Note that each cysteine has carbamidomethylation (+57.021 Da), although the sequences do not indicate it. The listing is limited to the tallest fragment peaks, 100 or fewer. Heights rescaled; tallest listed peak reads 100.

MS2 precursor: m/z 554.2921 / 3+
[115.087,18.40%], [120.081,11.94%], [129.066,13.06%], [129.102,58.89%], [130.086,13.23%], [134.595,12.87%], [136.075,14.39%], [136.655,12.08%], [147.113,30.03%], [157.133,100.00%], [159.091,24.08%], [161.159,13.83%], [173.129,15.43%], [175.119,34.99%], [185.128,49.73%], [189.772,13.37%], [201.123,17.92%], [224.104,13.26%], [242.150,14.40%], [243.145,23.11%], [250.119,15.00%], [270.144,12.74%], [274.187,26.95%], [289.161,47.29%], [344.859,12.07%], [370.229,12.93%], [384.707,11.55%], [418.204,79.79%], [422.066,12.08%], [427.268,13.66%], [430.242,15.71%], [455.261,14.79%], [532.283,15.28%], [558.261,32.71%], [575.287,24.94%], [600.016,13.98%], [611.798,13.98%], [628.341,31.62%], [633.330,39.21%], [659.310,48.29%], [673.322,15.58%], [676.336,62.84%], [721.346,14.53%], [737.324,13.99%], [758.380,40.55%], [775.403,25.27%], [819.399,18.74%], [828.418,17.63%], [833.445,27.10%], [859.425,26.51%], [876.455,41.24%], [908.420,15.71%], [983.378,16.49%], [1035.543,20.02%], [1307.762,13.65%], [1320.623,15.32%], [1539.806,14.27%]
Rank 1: LAGGGVQTTTVTR(cit)EGGR [0.90]
PTMs: citrullination on R13
Theoretical neutral mass: 1659.8540 Da
Error: +0.3 ppm
Matched intensity: 50%
Bond coverage: 10 of 16
Assigned peaks:
y1	175.119
y3	289.161
y4	418.204
y5	575.287
y6	676.336
y7	775.403
y8	876.455
b2	185.128
b3	242.150
b6	455.261
y5-NH3	558.261
y6-NH3	659.310
y7-NH3	758.380
y8-NH3	859.425
a2	157.133
a6	427.268
int. AG	129.066
int. TV-CO	173.129
int. TV	201.123

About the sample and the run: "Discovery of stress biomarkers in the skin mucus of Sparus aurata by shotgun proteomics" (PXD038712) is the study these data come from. The sample originates from Sparus aurata. Sample details: material: skin mucus; treatment: hypoxia. Proteins were cut into peptides with trypsin. Instrument | Q Exactive.